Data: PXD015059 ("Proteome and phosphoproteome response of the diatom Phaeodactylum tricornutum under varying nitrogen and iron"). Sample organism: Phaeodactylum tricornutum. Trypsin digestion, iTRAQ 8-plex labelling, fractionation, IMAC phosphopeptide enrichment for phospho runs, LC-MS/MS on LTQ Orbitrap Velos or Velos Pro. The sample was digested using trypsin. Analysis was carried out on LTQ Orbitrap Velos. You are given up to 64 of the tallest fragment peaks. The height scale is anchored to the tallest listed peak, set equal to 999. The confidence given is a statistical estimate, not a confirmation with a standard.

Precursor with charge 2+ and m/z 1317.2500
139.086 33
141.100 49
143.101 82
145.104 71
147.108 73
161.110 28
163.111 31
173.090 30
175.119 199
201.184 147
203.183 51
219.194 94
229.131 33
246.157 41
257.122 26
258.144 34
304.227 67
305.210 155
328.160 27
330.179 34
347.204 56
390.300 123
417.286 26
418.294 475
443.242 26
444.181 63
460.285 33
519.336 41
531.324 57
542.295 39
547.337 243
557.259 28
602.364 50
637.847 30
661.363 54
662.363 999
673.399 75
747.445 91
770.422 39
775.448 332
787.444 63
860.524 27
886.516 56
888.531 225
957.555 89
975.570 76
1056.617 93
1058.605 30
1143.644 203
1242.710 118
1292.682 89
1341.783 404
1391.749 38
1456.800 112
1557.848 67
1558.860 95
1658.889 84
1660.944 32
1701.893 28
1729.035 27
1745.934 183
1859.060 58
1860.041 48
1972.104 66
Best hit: (itraq8)-IEDLLSTTDVVSGLVNAAAITAR (0.90)
Elemental formula: C107[13C]7H197N30[15N]O39 | Monoisotopic mass: 2632.4590 Da | Mass error: +10.0 ppm | Cleavages seen: 21 of 22 | Precursor neutral mass: 2632.485 Da | Residues the ladder does not order: G13-L14
Marked peaks: 175.119 is y1, 246.157 is y2, 347.204 is y3, 460.285 is y4, 531.324 is y5, 602.364 is y6, 673.399 is y7, 787.444 is y8, 886.516 is y9, 1056.617 is y11, 1143.644 is y12, 1242.710 is y13, 1341.783 is y14, 1456.800 is y15, 1557.848 is y16, 1658.889 is y17, 1745.934 is y18, 1972.104 is y20, 418.294 is b1, 547.337 is b2, 662.363 is b3, 775.448 is b4, 888.531 is b5, 975.570 is b6, 1292.682 is b9, 1391.749 is b10, 229.131 is y2-17, 330.179 is y3-17, 770.422 is y8-17, 957.555 is b6-18, 1058.605 is b7-18, 390.300 is a1, 519.336 is a2, 173.090 is int(TA), 257.122 is int(NAA), 258.144 is int(SGL), 328.160 is int(NAAA), 305.210 is tag ion, 1558.860 is y16 iso1